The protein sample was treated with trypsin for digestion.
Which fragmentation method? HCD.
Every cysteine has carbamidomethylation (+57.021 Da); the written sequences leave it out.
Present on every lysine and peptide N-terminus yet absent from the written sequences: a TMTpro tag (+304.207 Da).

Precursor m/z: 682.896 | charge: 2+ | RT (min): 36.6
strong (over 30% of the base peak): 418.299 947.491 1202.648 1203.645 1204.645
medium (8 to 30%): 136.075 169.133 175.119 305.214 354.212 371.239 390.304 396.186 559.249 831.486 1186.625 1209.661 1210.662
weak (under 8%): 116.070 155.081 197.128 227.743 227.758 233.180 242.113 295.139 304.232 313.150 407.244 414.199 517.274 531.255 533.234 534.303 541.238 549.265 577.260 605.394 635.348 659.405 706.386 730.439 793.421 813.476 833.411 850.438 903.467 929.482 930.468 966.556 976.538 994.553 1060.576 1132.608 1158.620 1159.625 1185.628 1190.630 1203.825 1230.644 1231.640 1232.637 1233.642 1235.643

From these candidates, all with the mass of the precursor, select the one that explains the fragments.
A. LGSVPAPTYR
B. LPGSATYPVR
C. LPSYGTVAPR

Answer: B

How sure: secure, 99%
Identified fragments: immonium Y 136.08 | internal PG 155.08 | internal PV-CO 169.13 | y1 175.12 | internal PV 197.13 | internal PGS 242.11 | tag ion 305.21 | internal PGSA 313.15 | y3-NH3 354.21 | y3 371.24 | a1 390.30 | internal PGSAT 414.20 | b1 418.30 | y4-NH3 517.27 | y4 534.30 | internal PGSATY 577.26 | y5 635.35 | b4 659.41 | y6 706.39 | b5 730.44 | y7 793.42 | b6-H2O 813.48 | b6 831.49 | y8-NH3 833.41 | y8 850.44 | y9-H2O 929.48 | y9-NH3 930.47 | y9 947.49 | a7 966.56 | b7-H2O 976.54 | b7 994.55